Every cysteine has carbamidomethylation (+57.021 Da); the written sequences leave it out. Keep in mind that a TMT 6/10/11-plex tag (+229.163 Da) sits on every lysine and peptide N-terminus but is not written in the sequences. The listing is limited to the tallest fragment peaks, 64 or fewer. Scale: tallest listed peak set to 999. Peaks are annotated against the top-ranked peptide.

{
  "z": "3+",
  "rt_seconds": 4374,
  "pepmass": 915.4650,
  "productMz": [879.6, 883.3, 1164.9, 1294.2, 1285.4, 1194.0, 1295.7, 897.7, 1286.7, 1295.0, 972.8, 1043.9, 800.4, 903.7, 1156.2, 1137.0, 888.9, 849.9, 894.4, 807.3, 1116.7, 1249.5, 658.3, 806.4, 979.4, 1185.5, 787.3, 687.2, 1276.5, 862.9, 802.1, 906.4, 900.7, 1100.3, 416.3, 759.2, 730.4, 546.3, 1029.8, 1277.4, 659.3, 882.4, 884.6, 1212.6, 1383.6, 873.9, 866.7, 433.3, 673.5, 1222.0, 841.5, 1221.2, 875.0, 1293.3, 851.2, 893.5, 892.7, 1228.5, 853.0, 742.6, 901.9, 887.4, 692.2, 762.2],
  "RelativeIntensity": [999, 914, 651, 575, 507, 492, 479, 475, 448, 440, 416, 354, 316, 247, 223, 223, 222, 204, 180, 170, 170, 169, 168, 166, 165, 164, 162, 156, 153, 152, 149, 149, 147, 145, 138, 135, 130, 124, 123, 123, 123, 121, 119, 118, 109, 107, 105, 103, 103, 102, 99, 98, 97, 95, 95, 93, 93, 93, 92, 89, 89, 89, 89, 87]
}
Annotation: -
First choice: unassigned
Measured neutral mass: 2743.373 Da

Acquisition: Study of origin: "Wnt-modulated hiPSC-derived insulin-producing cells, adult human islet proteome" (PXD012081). Sample species: Homo sapiens. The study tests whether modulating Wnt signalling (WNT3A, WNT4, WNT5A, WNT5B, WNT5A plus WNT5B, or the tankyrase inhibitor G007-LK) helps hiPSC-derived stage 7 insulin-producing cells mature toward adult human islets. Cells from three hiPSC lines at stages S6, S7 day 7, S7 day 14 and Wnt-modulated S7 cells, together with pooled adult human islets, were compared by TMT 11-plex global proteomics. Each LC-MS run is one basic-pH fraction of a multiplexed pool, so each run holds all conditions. Conditions of this sample: run type: fraction series; material: hiPSC-derived pancreatic endocrine cells and adult pancreatic islets (mixed in TMT pool); extract: basic pH reversed-phase peptide fraction. The proteins were cleaved with trypsin. Acquisition details: instrument Orbitrap Fusion, fragmentation CID. Fragments were measured at unit resolution, so match them within 0.5 m/z.